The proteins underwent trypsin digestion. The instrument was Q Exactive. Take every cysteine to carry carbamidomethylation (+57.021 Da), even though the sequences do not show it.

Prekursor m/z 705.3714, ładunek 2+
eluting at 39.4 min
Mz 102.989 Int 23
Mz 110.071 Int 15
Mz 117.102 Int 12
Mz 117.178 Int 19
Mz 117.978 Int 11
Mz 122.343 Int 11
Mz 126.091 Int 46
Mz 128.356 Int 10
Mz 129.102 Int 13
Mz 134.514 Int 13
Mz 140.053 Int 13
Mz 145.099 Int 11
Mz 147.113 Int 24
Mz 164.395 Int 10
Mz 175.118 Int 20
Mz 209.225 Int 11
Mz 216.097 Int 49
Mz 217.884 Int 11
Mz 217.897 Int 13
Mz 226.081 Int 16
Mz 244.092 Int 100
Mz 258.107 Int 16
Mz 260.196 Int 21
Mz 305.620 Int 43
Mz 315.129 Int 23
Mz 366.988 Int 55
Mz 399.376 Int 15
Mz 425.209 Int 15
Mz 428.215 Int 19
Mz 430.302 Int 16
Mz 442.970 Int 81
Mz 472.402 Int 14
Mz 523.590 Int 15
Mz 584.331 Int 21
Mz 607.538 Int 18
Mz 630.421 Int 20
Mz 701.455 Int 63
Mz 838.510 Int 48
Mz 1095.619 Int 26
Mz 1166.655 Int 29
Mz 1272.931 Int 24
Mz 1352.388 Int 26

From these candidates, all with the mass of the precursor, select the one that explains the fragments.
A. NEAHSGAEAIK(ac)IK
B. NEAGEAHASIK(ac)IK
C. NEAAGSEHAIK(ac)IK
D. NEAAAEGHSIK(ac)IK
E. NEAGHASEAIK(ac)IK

B: NEAGEAHASIK(ac)IK. Counting the matched b and y ions gives 7 for A, 10 for B, 7 for C, 8 for D and 7 for E.

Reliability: 99%
Fragment ions:
147.113,y1+
260.196,y2+
430.302,y3+
630.421,y5+
701.455,y6+
838.510,y7+
1095.619,y10+
1166.655,y11+
244.092,b2+
315.129,b3+
129.102,y1-H2O+
226.081,b2-H2O+
216.097,a2+
258.107,int EAG
110.071,Imm-H
126.091,Imm-K(ac)-NH3